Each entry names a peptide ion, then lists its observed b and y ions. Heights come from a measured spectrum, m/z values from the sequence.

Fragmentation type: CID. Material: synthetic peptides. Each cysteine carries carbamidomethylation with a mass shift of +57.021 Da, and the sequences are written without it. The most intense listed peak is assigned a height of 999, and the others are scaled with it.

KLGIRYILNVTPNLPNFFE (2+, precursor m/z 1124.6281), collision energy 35
peak 412.292 I=6 (b4)
peak 442.197 I=18 (y3)
peak 536.337 I=19 (b9(2+))
peak 556.240 I=7 (y4)
peak 568.393 I=27 (b5)
peak 636.395 I=42 (b11(2+))
peak 653.293 I=587 (y5)
peak 731.456 I=30 (b6)
peak 741.943 I=15 (b13(2+))
peak 766.377 I=133 (y6)
peak 798.485 I=60 (b14(2+))
peak 844.540 I=108 (b7)
peak 880.420 I=27 (y7)
peak 904.033 I=50 (b16(2+))
peak 918.986 I=9 (y15(2+))
peak 957.624 I=177 (b8)
peak 975.528 I=12 (y16(2+))
peak 977.473 I=999 (y8)
peak 977.567 I=999 (b17(2+))
peak 1051.101 I=398 (b18(2+))
peak 1060.581 I=70 (y18(2+))
peak 1071.667 I=130 (b9)
peak 1078.520 I=374 (y9)
peak 1170.736 I=476 (b10)
peak 1177.589 I=22 (y10)
peak 1271.783 I=646 (b11)
peak 1291.632 I=51 (y11)
peak 1368.836 I=16 (b12)
peak 1404.716 I=37 (y12)
peak 1482.879 I=97 (b13)
peak 1517.800 I=4 (y13)
peak 1595.963 I=601 (b14)
peak 1680.863 I=9 (y14)
peak 1693.016 I=3 (b15)
peak 1807.059 I=7 (b16)
peak 1836.964 I=13 (y15)
peak 1950.048 I=4 (y16)
peak 1954.127 I=2 (b17)

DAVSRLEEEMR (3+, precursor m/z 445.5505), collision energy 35
peak 175.119 I=28 (y1)
peak 187.071 I=209 (b2)
peak 218.105 I=2 (y3(2+))
peak 265.140 I=4 (b5(2+))
peak 282.626 I=10 (y4(2+))
peak 286.140 I=99 (b3)
peak 306.159 I=21 (y2)
peak 321.682 I=8 (b6(2+))
peak 347.147 I=11 (y5(2+))
peak 373.172 I=17 (b4)
peak 386.203 I=50 (b7(2+))
peak 403.689 I=28 (y6(2+))
peak 435.202 I=36 (y3)
peak 450.725 I=2 (b8(2+))
peak 481.740 I=43 (y7(2+))
peak 515.246 I=22 (b9(2+))
peak 525.256 I=745 (y8(2+))
peak 529.273 I=12 (b5)
peak 564.245 I=88 (y4)
peak 574.790 I=999 (y9(2+))
peak 580.766 I=9 (b10(2+))
peak 610.309 I=15 (y10(2+))
peak 642.357 I=6 (b6)
peak 693.287 I=17 (y5)
peak 771.400 I=8 (b7)
peak 806.371 I=3 (y6)
peak 900.442 I=1 (b8)
peak 962.472 I=1 (y7)

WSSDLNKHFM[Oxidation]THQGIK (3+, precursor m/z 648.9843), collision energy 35
peak 223.142 I=2 (y4(2+))
peak 260.197 I=23 (y2)
peak 274.119 I=80 (b2)
peak 342.195 I=13 (y6(2+))
peak 361.151 I=9 (b3)
peak 416.203 I=3 (b7(2+))
peak 445.277 I=85 (y4)
peak 476.178 I=75 (b4)
peak 484.733 I=48 (b8(2+))
peak 489.247 I=140 (y8(2+))
peak 558.267 I=372 (b9(2+))
peak 582.336 I=83 (y5)
peak 589.262 I=48 (b5)
peak 621.824 I=624 (y10(2+))
peak 631.785 I=695 (b10(2+))
peak 678.846 I=68 (y11(2+))
peak 682.309 I=55 (b11(2+))
peak 683.383 I=112 (y6)
peak 703.305 I=38 (b6)
peak 750.838 I=61 (b12(2+))
peak 814.867 I=34 (b13(2+))
peak 830.419 I=118 (y7)
peak 831.400 I=49 (b7)
peak 836.417 I=999 (y14(2+))
peak 843.378 I=86 (b14(2+))
peak 879.933 I=490 (y15(2+))
peak 899.920 I=269 (b15(2+))
peak 968.458 I=18 (b8)
peak 977.487 I=52 (y8)
peak 1114.546 I=42 (y9)
peak 1115.527 I=25 (b9)
peak 1262.562 I=1 (b10)
peak 1500.669 I=1 (b12)

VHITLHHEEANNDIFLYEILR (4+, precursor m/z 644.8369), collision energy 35
peak 201.147 I=14 (y3(2+))
peak 226.137 I=8 (b4(2+))
peak 234.475 I=31 (b6(3+))
peak 237.135 I=15 (b2)
peak 288.203 I=83 (y2)
peak 323.175 I=4 (b8(3+))
peak 347.200 I=71 (y5(2+))
peak 350.219 I=6 (b3)
peak 351.208 I=28 (b6(2+))
peak 366.189 I=35 (b9(3+))
peak 389.868 I=7 (b10(3+))
peak 401.287 I=95 (y3)
peak 419.738 I=7 (b7(2+))
peak 451.266 I=3 (b4)
peak 477.276 I=294 (y7(2+))
peak 484.259 I=14 (b8(2+))
peak 504.239 I=365 (b13(3+))
peak 530.330 I=253 (y4)
peak 541.934 I=177 (b14(3+))
peak 548.780 I=70 (b9(2+))
peak 564.350 I=17 (b5)
peak 584.299 I=35 (b10(2+))
peak 590.957 I=382 (b15(3+))
peak 591.332 I=382 (y9(2+))
peak 628.651 I=603 (b16(3+))
peak 671.666 I=23 (y16(3+))
peak 683.006 I=186 (b17(3+))
peak 693.393 I=572 (y5)
peak 698.342 I=27 (b12(2+))
peak 701.409 I=40 (b6)
peak 705.375 I=18 (y11(2+))
peak 709.360 I=13 (y17(3+))
peak 726.020 I=204 (b18(3+))
peak 743.043 I=23 (y18(3+))
peak 755.855 I=999 (b13(2+))
peak 763.715 I=194 (b19(3+))
peak 801.409 I=180 (b20(3+))
peak 805.415 I=14 (y13(2+))
peak 806.477 I=219 (y6)
peak 812.397 I=879 (b14(2+))
peak 838.468 I=9 (b7)
peak 885.932 I=622 (b15(2+))
peak 938.465 I=23 (y15(2+))
peak 942.474 I=227 (b16(2+))
peak 953.545 I=392 (y7)
peak 967.511 I=18 (b8)
peak 1006.995 I=6 (y16(2+))
peak 1024.005 I=8 (b17(2+))
peak 1063.537 I=9 (y17(2+))
peak 1066.630 I=14 (y8)
peak 1088.526 I=89 (b18(2+))
peak 1096.553 I=9 (b9)
peak 1145.069 I=28 (b19(2+))

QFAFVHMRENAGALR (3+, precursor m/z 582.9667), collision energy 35
peak 175.119 I=32 (y1)
peak 244.153 I=45 (y5(2+))
peak 276.134 I=79 (b2)
peak 288.203 I=20 (y2)
peak 301.174 I=13 (y6(2+))
peak 347.171 I=42 (b3)
peak 359.240 I=23 (y3)
peak 416.262 I=127 (y4)
peak 443.746 I=219 (y8(2+))
peak 487.299 I=61 (y5)
peak 494.240 I=74 (b4)
peak 509.258 I=384 (b8(2+))
peak 509.267 I=384 (y9(2+))
peak 573.779 I=293 (b9(2+))
peak 593.308 I=11 (b5)
peak 601.342 I=45 (y6)
peak 627.330 I=595 (y11(2+))
peak 630.801 I=13 (b10(2+))
peak 666.319 I=65 (b11(2+))
peak 694.830 I=81 (b12(2+))
peak 700.864 I=362 (y12(2+))
peak 730.349 I=93 (b13(2+))
peak 730.367 I=93 (b6)
peak 730.384 I=93 (y7)
peak 736.383 I=999 (y13(2+))
peak 786.891 I=40 (b14(2+))
peak 861.408 I=21 (b7)
peak 886.485 I=12 (y8)
peak 1017.509 I=6 (b8)
peak 1017.526 I=6 (y9)